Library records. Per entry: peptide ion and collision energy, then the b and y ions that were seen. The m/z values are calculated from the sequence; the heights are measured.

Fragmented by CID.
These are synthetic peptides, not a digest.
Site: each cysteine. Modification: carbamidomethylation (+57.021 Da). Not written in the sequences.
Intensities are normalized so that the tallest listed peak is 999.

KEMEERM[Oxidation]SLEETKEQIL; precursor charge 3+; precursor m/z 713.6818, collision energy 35
245.186 79 y2
258.145 70 b2
315.695 9 y5^2+
324.139 20 b5^2+
366.219 11 y6^2+
373.245 32 y3
389.185 18 b3
402.189 25 b6^2+
475.707 29 b7^2+
495.261 15 y8^2+
502.287 59 y4
518.228 81 b4
519.223 78 b8^2+
575.765 340 b9^2+
595.319 57 y10^2+
630.382 189 y5
640.286 501 b10^2+
647.271 47 b5
704.808 459 b11^2+
731.430 212 y6
746.887 276 y12^2+
755.332 421 b12^2+
803.372 21 b6
811.409 393 y13^2+
819.379 368 b13^2+
860.472 196 y7
875.930 283 y14^2+
941.450 757 y15^2+
947.930 593 b15^2+
950.407 39 b7
989.515 212 y8
1004.472 688 b16^2+
1005.972 999 y16^2+
1037.439 9 b8
1102.599 13 y9
1150.523 13 b9
1189.631 6 y10
1279.566 3 b10
1336.667 8 y11
1408.608 13 b11
1492.768 3 y12
1509.656 7 b12
1750.853 5 y14

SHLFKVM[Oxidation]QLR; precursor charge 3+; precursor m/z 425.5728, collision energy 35
175.119 14 y1
225.098 456 b2
282.152 9 y4^2+
288.203 16 y2
331.686 23 y5^2+
338.182 138 b3
356.711 30 b6^2+
395.734 119 y6^2+
416.262 161 y3
469.268 297 y7^2+
485.251 19 b4
494.258 56 b8^2+
525.810 999 y8^2+
550.800 13 b9^2+
563.297 51 y4
594.340 6 y9^2+
613.346 12 b5
662.365 64 y5
712.414 3 b6
790.460 28 y6

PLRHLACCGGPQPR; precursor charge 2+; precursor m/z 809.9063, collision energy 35
272.172 156 y2
367.245 267 b3
386.182 10 y7^2+
400.230 23 y3
424.732 20 b7^2+
466.197 6 y8^2+
497.283 120 y4
504.304 94 b4
504.747 94 b8^2+
554.305 115 y5
558.258 10 y10^2+
561.768 59 b10^2+
610.295 39 b11^2+
611.326 214 y6
617.388 236 b5
626.787 47 y11^2+
674.324 286 b12^2+
688.425 271 b6
704.838 220 y12^2+
722.850 49 b13^2+
771.357 255 y7
931.387 362 y8
1002.424 739 y9
1008.487 39 b8
1065.508 116 b9
1115.508 432 y10
1122.530 193 b10
1219.582 23 b11
1252.567 999 y11
1347.641 402 b12
1408.668 3 y12
1444.694 50 b13
1521.753 12 y13

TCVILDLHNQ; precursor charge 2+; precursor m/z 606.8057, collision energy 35
261.119 73 y2
262.086 392 b2
361.154 530 b3
370.190 1 y6^2+
398.178 250 y3
474.238 373 b4
476.267 25 y8^2+
476.750 13 b8^2+
511.262 358 y4
533.771 100 b9^2+
556.282 43 y9^2+
587.322 250 b5
626.289 638 y5
702.349 228 b6
739.373 861 y6
815.433 142 b7
852.457 999 y7
951.526 854 y8
952.492 469 b8
1066.535 80 b9
1111.556 2 y9

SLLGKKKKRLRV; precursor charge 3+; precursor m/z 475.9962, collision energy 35
201.123 116 b2
272.190 7 y4^2+
314.207 19 b3
314.213 19 b6^2+
336.237 18 y5^2+
387.271 5 y3
400.285 15 y6^2+
464.332 241 y7^2+
499.324 7 b5
520.359 24 b9^2+
528.380 73 y8^2+
543.373 27 y4
556.891 837 y9^2+
613.433 999 y10^2+
654.951 32 b11^2+
669.975 5 y11^2+
671.468 5 y5
755.514 5 b7
883.609 3 b8

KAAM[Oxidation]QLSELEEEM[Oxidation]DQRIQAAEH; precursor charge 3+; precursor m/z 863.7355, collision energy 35
271.176 6 b3
273.639 1 b5^2+
278.130 1 y5^2+
285.119 40 y2
330.181 3 b6^2+
356.156 55 y3
412.722 13 y7^2+
418.212 15 b4
427.194 97 y4
438.218 1 b8^2+
476.752 267 y8^2+
534.265 17 y9^2+
546.270 8 b5
555.252 41 y5
559.282 10 b10^2+
607.783 40 y10^2+
623.803 23 b11^2+
659.354 51 b6
668.336 71 y6
672.304 65 y11^2+
688.324 12 b12^2+
736.825 78 y12^2+
746.387 23 b7
801.347 42 y13^2+
819.355 45 b14^2+
824.437 33 y7
875.429 46 b8
883.385 15 b15^2+
922.410 50 y15^2+
952.496 68 y8
961.435 104 b16^2+
965.926 233 y16^2+
988.513 45 b9
1017.977 211 b17^2+
1022.468 113 y17^2+
1067.523 32 y9
1082.006 250 b18^2+
1086.497 126 y18^2+
1117.525 242 b19^2+
1117.556 242 b10
1153.044 397 b20^2+
1160.015 56 y19^2+
1195.534 129 y20^2+
1214.558 19 y10
1217.565 999 b21^2+
1231.052 191 y21^2+
1246.598 46 b11
1343.601 9 y11
1375.641 26 b12
1472.643 4 y12
1522.676 5 b13
1601.686 7 y13
1637.703 65 b14
1714.770 2 y14
1765.762 3 b15
1843.813 1 y15
1921.863 1 b16

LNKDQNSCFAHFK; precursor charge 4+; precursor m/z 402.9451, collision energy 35
144.418 1 y3^3+
147.113 7 y1
168.097 1 y4^3+
216.124 7 y3^2+
217.120 2 y5^3+
228.134 24 b2
236.132 7 b4^2+
251.642 5 y4^2+
294.181 25 y2
299.474 10 y7^3+
300.161 7 b5^2+
325.176 23 y5^2+
337.489 4 y8^3+
356.229 12 b3
357.182 13 b6^2+
380.175 22 y9^3+
418.517 7 y10^3+
431.240 33 y3
439.200 10 b11^3+
448.708 120 y7^2+
461.215 310 y11^3+
471.256 13 b4
480.714 20 b8^2+
488.223 63 b12^3+
499.230 999 y12^3+
502.277 57 y4
505.729 61 y8^2+
554.248 18 b9^2+
569.759 14 y9^2+
599.315 6 b5
627.272 25 y10^2+
649.346 31 y5
658.296 19 b11^2+
691.320 8 y11^2+
713.358 1 b6
748.341 1 y12^2+
800.390 1 b7
809.376 9 y6
896.408 3 y7
960.420 1 b8
1010.451 1 y8

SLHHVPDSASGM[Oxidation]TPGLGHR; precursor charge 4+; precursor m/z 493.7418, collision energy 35
159.085 22 b4^3+
175.119 50 y1
185.103 30 y3^2+
192.108 12 b5^3+
201.123 70 b2
224.459 10 b6^3+
238.124 28 b4^2+
241.645 22 y4^2+
262.801 4 b7^3+
270.156 21 y5^2+
287.658 82 b5^2+
312.178 34 y2
314.492 14 y9^3+
318.682 590 y6^2+
338.182 42 b3
343.503 48 y10^3+
344.502 8 b10^3+
367.182 10 y11^3+
369.199 214 y3
369.206 214 y7^2+
393.698 267 b7^2+
396.193 31 y12^3+
412.521 174 b12^3+
434.535 76 y13^3+
437.214 138 b8^2+
446.203 159 b13^3+
466.886 999 y14^3+
471.235 189 y9^2+
472.733 292 b9^2+
475.241 326 b4
478.554 183 b14^3+
482.283 224 y4
499.909 3 y15^3+
514.751 361 y10^2+
516.249 79 b10^2+
535.256 106 b16^3+
539.305 181 y5
544.760 105 b11^2+
545.595 148 y16^3+
550.269 116 y11^2+
554.263 38 b17^3+
574.310 542 b5
591.281 487 y17^3+
593.785 399 y12^2+
599.949 65 b18^3+
618.277 327 b12^2+
628.976 53 y18^3+
636.358 420 y6
651.299 114 y13^2+
668.801 251 b13^2+
671.362 61 b6
699.825 72 y14^2+
717.328 6 b14^2+
737.405 67 y7
745.838 64 b15^2+
749.359 21 y15^2+
786.389 36 b7
802.380 12 b16^2+
873.421 16 b8
886.418 3 y17^2+
899.420 5 b18^2+
941.462 1 y9
944.458 11 b9
1028.494 1 y10
1031.490 3 b10
1088.512 5 b11
1099.531 3 y11

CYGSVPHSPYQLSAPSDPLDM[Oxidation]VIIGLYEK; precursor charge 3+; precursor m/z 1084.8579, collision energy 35
324.101 4 b2
361.708 5 y6^2+
381.123 17 b3
401.171 8 b7^2+
418.250 24 y7^2+
439.219 94 y3
444.687 27 b8^2+
467.784 4 y8^2+
468.155 22 b4
493.213 16 b9^2+
541.302 6 y9^2+
552.303 33 y4
567.223 33 b5
574.745 28 b10^2+
609.324 268 y5
638.774 46 b11^2+
655.357 39 y11^2+
695.316 46 b12^2+
703.884 241 y12^2+
722.408 153 y6
738.832 39 b13^2+
761.397 41 y13^2+
801.335 30 b7
804.913 26 y14^2+
822.877 56 b15^2+
835.492 127 y7
853.440 999 y15^2+
866.393 1 b16^2+
888.367 59 b8
923.907 171 b17^2+
932.474 125 y17^2+
934.561 96 y8
972.433 92 b18^2+
985.420 602 b9
1053.045 117 y19^2+
1148.483 59 b10
1160.006 67 b21^2+
1196.623 75 y10
1209.541 171 b22^2+
1226.619 72 y22^2+
1276.542 80 b11
1295.149 68 y23^2+
1309.707 72 y11
1351.135 38 b25^2+
1389.626 105 b12
1393.209 49 y25^2+
1406.760 299 y12
1407.677 386 b26^2+
1436.725 39 y26^2+
1465.236 57 y27^2+
1476.658 118 b13
1489.209 39 b27^2+
1521.787 100 y13
1546.768 18 y28^2+
1547.695 397 b14
1608.819 22 y14
1644.748 18 b15
1705.872 302 y15
1731.780 14 b16
1776.909 41 y16
1846.807 48 b17
1863.941 24 y17
1943.859 2 b18
1977.025 2 y18

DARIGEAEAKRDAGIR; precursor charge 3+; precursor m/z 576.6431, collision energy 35
173.116 1 y3^2+
175.119 71 y1
187.071 18 b2
208.634 3 y4^2+
257.143 1 b5^2+
288.203 6 y2
321.664 11 b6^2+
343.172 73 b3
344.198 50 y6^2+
345.224 22 y3
357.182 10 b7^2+
408.246 37 y7^2+
416.262 999 y4
421.704 12 b8^2+
443.764 740 y8^2+
456.257 20 b4
457.222 7 b9^2+
508.286 15 y9^2+
513.278 71 b5
521.270 15 b10^2+
531.289 148 y5
543.804 696 y10^2+
599.320 547 b11^2+
608.326 85 y11^2+
636.836 339 y12^2+
642.321 252 b6
656.834 842 b12^2+
687.390 10 y6
692.352 18 b13^2+
693.378 275 y13^2+
713.358 63 b7
720.863 101 b14^2+
771.429 8 y14^2+
777.405 300 b15^2+
806.948 3 y15^2+
815.485 13 y7
842.400 383 b8
886.522 3 y8
913.437 40 b9
1041.532 21 b10
1086.601 2 y10